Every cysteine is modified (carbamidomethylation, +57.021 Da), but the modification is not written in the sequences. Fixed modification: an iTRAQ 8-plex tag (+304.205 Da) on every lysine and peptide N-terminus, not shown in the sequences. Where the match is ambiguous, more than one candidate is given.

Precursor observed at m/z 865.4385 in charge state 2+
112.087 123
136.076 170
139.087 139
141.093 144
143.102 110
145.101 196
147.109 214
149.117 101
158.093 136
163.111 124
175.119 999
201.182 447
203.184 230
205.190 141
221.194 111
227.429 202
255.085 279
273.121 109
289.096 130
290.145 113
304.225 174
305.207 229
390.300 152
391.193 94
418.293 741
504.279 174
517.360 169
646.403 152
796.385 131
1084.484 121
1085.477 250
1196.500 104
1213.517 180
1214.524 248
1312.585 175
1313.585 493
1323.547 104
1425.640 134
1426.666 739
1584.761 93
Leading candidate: LVECQYELTDR - high
PTMs: only the fixed ones
Precursor mass error: -2.0 ppm
Explained intensity: 48%
Bonds covered: 8 of 10
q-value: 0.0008
Order not fixed by the main ion series: C4-Q5, Y6-E7
Peak labels:
Imm-R-NH3	112.087
Imm-Y	136.076
y1-NH3	158.093
y1	175.119
y2-NH3	273.121
internal CQ	289.096
y2	290.145
a1	390.300
y3	391.193
b1	418.293
y4	504.279
b2	517.360
b3	646.403
y6	796.385
y8	1084.484
y9-NH3	1196.500
y9	1213.517
y9 isotope	1214.524
y10	1312.585

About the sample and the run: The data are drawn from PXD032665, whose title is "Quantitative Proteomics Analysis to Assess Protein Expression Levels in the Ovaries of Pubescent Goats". Derived from Capra hircus. Sample conditions: strain: Anhui white goat; material: ovary; itraq mix: prepubertal and pubertal ovaries. Digestion of the proteins employed trypsin. Analysis was carried out on Q Exactive HF.